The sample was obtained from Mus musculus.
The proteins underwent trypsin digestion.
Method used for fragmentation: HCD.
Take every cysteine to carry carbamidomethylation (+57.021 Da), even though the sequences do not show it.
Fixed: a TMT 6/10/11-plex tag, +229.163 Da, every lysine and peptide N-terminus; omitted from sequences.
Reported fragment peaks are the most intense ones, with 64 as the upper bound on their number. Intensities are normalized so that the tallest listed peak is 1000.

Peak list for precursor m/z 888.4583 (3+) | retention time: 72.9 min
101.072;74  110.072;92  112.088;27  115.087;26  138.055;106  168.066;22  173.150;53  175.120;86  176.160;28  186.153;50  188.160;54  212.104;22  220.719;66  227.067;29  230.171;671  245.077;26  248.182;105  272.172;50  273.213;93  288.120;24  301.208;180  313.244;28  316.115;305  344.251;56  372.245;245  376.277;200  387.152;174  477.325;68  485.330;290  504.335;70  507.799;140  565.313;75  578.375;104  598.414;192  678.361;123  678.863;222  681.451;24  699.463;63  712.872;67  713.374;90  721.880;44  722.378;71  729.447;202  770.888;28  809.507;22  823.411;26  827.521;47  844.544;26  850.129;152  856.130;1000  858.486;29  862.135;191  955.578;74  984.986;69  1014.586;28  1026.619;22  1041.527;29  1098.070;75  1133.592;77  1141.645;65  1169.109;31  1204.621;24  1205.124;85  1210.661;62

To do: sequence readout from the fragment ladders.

From precursor m/z 888.4583 and charge 3+, the neutral mass comes to 2662.353 Da.

Start at 19.018 (water plus a proton) and follow the y series from the C-terminus:
y1 376.277: +357.259 = K(+229.16)
y2 504.335: +128.058 = Q
y4 729.447: +225.112 = a mass that would fit P + Q
y5 858.486: +129.039 = E
y6 1014.586: +156.100 = R
From the end of the y ladder to the whole peptide (MH+): 1648.77 = an unassigned stretch

b series read N-terminus first; origin at a proton (1.007):
b1 301.208: +300.201 = A with the terminal +229.16
b2 372.245: +71.037 = A
b3 485.330: +113.085 = L/I
b4 598.414: +113.084 = L/I
b5 699.463: +101.049 = T
b6 827.521: +128.058 = Q
b7 955.578: +128.057 = Q
b8 1026.619: +71.041 = A
b9 1141.645: +115.026 = D

The complement of y 1014.586 lies 508.14 from b 1141.645: an unassigned stretch

Together the steps give AALLTQQAD[508.14 Da]RE[225.112 Da]QK, with each open stretch written as its mass. Mass does not tell L from I, so L stands for either.

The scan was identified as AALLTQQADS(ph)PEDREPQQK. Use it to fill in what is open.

S(ph)PED weighs 508.121, for the gap of 508.14.
PQ weighs 225.111, for the gap of 225.112.
Calculated mass 2662.337 Da; observed 2662.353 Da.

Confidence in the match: high, 99%
Matched peaks:
- Imm-Q, 101.072
- Imm-R-NH3, 112.088
- cleaved tag, 230.171
- a1, 273.213
- b1, 301.208
- a2, 344.251
- b2, 372.245
- y1, 376.277
- b3, 485.330
- y2, 504.335
- y6^2, 507.799
- y7^2, 565.313
- b4, 598.414
- y9^2, 678.361
- b5-H2O, 681.451
- b5, 699.463
- y10-H3PO4^2, 712.872
- y10-H3PO4^2 isotope, 713.374
- y4, 729.447
- b6-H2O, 809.507
- b6, 827.521
- y5, 858.486
- b7, 955.578
- y6, 1014.586
- b8, 1026.619
- b9, 1141.645
- b10-H3PO4, 1210.661